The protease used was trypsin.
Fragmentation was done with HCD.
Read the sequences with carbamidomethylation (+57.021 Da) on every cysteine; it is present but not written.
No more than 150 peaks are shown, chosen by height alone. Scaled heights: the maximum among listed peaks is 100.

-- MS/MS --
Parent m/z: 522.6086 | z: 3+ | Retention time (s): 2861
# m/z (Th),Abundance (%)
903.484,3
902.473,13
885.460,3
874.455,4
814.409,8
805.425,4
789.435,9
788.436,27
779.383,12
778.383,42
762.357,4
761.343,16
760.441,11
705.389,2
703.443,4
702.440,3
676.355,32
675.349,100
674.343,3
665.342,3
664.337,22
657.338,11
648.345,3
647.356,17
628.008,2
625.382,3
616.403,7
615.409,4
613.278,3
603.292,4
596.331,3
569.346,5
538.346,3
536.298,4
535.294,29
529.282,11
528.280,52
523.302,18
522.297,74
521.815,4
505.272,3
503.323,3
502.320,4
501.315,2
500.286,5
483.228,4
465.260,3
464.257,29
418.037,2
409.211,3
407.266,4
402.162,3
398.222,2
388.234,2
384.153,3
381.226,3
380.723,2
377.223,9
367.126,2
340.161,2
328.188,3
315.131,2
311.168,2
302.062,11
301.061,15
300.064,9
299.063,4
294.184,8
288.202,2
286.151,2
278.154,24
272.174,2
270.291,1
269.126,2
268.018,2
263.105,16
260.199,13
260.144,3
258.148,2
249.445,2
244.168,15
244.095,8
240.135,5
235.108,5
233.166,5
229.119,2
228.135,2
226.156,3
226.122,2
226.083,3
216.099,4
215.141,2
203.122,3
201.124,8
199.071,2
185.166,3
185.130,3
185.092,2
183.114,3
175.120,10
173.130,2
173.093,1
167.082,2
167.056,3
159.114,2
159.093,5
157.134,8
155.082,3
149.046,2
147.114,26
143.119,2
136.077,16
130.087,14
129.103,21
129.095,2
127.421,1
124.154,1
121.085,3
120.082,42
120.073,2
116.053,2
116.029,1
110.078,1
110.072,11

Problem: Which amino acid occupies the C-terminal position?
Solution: Lysine (K)

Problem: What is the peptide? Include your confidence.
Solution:
- ERIEFLNEASVMK (almost certain, 99%)

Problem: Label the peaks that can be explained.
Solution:
  147.11 y1
  278.15 y2
  377.22 y3
  464.26 y4
  535.29 y5
  664.34 y6
  778.38 y7
  286.15 b2
  528.28 b4
  675.35 b5
  788.44 b6
  902.47 b7
  129.10 y1-H2O
  130.09 y1-NH3
  260.14 y2-H2O
  269.13 b2-NH3
  381.23 b3-H2O
  657.34 b5-H2O
  885.46 b7-NH3
  500.29 a4
  647.36 a5
  760.44 a6
  216.10 internal NE-CO
  226.08 internal NE-H2O
  228.14 internal LN
  240.14 internal ASV-H2O
  244.10 internal NE
  258.15 internal ASV
  315.13 internal NEA
  402.16 internal NEAS
  120.08 immonium F
  121.09 immonium F M+1
  465.26 y4 M+1
  529.28 b4 M+1
  536.30 y5 M+1
  665.34 y6 M+1
  676.36 b5 M+1
  779.38 y7 M+1
  789.44 b6 M+1
  903.48 b7 M+1

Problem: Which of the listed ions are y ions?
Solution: y1, y2, y3, y4, y5, y6 and y7.

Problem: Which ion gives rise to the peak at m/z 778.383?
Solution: You are looking at y7 at m/z 778.383, which corresponds to the last 7 residues (NEASVMK), charge 1+.

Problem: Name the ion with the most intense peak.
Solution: Peak at m/z 675.349, assigned b5: the first 5 residues (ERIEF), charge 1+.

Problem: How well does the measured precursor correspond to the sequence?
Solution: m/z (calc) = 522.6046; error = +7.7 ppm.